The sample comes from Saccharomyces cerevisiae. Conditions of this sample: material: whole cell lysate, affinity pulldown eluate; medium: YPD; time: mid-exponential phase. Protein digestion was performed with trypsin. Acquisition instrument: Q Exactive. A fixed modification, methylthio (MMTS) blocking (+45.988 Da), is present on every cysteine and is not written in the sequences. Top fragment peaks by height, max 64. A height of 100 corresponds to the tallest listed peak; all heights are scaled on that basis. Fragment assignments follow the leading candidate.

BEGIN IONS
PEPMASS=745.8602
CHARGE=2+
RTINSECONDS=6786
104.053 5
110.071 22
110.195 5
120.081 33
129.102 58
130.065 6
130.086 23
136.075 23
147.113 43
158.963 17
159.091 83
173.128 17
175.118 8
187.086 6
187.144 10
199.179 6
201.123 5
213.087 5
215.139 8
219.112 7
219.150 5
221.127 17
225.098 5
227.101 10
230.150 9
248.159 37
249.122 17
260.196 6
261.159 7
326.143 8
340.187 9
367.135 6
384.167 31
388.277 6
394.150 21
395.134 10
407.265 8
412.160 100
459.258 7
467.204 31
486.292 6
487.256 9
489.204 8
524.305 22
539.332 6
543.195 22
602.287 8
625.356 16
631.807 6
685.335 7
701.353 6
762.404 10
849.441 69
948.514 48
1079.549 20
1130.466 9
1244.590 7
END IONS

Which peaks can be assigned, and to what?
y1 (147.113), y2 (248.159), y4 (524.305), y5 (625.356), y6 (762.404), y7 (849.441), y8 (948.514), y9 (1079.549), b3 (412.160), b4 (543.195), b9 (1130.466), y1-H2O (129.102), y1-NH3 (130.086), y2-H2O (230.150), b3-H2O (394.150), b3-NH3 (395.134), a3 (384.167), int LT-CO (187.144), int LT (215.139), int SH (225.098), int SHT (326.143), int SHTY (489.204), imm(M) (104.053), imm(H) (110.071), imm(Y) (136.075), imm(W) (159.091)

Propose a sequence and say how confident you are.
1) (-17.03)-QNWMVSHTYLTK (prob. 0.99)

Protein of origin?
N-terminal acetyltransferase B complex subunit MDM20 (MDM20, Q12387), residues 698 to 709.

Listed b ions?
b3, b4 and b9.

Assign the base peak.
The signal at m/z 412.160 is annotated b3: the first 3 residues (QNW), charge 1+.